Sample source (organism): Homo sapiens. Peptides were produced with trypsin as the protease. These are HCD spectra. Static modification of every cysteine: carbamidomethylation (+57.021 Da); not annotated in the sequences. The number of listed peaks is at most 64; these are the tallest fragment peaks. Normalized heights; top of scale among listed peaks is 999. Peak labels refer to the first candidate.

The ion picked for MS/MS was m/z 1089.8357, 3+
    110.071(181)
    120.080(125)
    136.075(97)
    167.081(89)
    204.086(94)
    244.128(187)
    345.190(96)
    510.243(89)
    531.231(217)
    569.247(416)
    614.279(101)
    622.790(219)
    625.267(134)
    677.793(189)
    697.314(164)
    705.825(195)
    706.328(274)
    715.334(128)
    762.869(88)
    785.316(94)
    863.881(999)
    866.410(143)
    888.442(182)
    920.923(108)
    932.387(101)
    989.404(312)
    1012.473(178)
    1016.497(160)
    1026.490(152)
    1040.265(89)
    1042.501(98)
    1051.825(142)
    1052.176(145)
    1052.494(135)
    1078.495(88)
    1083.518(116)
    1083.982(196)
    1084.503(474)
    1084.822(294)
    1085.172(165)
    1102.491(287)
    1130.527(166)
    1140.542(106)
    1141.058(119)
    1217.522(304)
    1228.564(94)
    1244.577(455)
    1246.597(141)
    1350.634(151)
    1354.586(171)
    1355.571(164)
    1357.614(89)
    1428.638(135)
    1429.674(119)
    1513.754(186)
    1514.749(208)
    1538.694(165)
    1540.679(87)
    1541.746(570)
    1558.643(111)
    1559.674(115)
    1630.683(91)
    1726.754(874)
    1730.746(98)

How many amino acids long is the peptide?
29 residues in total.

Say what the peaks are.
* 569.247 = y4
* 785.316 = y6
* 932.387 = y7
* 989.404 = y8
* 1102.491 = y9
* 1217.522 = y10
* 1354.586 = y11
* 677.793 = y11++
* 1558.643 = y13
* 1726.754 = y15
* 863.881 = y15++
* 1012.473 = y18++
* 531.231 = b5
* 888.442 = b8
* 1016.497 = b9
* 1130.527 = b10
* 1244.577 = b11
* 622.790 = b11++
* 1428.638 = b13
* 1541.746 = b14
* 1083.518 = b20++
* 1084.503 = y9-H2O
* 1540.679 = y13-H2O
* 614.279 = b11-NH3++
* 705.825 = b13-H2O++
* 706.328 = b13-NH3++
* 762.869 = b14-NH3++
* 1538.694 = b28-NH3++
* 1513.754 = a14
* 510.243 = internal PAGFH
* 625.267 = internal PAGFHD
* 110.071 = immonium H
* 120.080 = immonium F
* 1514.749 = a14 iso1

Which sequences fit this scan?
DAMGRPFIQNNPSIPAGFHDLGFTDFSCR [99%]